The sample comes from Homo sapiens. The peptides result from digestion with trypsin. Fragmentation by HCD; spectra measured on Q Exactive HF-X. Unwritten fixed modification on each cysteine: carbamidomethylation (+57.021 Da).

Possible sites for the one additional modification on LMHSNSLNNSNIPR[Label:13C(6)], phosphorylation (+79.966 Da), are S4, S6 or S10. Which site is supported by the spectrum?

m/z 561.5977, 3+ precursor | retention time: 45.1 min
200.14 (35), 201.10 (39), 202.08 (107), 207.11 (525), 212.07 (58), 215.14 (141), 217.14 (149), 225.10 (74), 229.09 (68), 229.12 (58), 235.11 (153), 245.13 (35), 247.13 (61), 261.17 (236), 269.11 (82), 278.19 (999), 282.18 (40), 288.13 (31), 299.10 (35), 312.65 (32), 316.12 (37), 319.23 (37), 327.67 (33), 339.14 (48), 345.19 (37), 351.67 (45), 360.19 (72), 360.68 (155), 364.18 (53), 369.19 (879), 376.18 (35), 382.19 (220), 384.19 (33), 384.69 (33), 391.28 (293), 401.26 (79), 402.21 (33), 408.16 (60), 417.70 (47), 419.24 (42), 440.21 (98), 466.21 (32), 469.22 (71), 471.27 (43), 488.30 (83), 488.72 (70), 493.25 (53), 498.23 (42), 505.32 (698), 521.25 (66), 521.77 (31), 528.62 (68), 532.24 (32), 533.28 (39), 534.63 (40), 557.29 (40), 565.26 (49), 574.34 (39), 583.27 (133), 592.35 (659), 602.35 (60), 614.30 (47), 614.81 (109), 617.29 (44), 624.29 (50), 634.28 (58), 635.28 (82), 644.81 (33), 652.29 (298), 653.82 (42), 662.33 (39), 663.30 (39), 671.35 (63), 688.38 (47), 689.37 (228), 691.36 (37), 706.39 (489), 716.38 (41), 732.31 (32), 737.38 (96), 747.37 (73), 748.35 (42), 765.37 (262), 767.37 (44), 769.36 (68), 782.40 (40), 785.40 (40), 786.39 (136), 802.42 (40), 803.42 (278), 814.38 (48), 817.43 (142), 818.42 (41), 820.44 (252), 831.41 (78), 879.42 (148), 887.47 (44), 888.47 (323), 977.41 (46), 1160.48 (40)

S6 carries the modification: LMHSNS[Phospho]LNNSNIPR[Label:13C(6)]. For b4 at 469.22 and b5 at 583.27, S6 gives a match and placement on S4 gives none. With the modification on S6 there is a fit to y5 at 592.35, y6 at 706.39 and y7 at 820.44; with it on S10 there is not.

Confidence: almost certain
Fragment annotation: 278.19 y2, 505.32 y4, 592.35 y5, 706.39 y6, 652.29 b6-98, 391.28 y3, 803.42 y7-17, 765.37 b7-98, 820.44 y7, 261.17 y2-17, 689.37 y6-17, 382.19 b3, 217.14 a2, 879.42 b8-98, 583.27 b5, 202.08 internal SN, 440.21 b8-98(2+), 488.30 y4-17, 269.11 internal MH, 225.10 internal HS, 469.22 b4, 229.09 internal NN, 364.18 b3-18, 565.26 b5-18, 339.14 internal HSN, 688.38 y6-18, 201.10 internal NN-28, 574.34 y5-18, 345.19 y6-17(2+), 316.12 internal NNS, 245.13 b2, 402.21 y7-17(2+)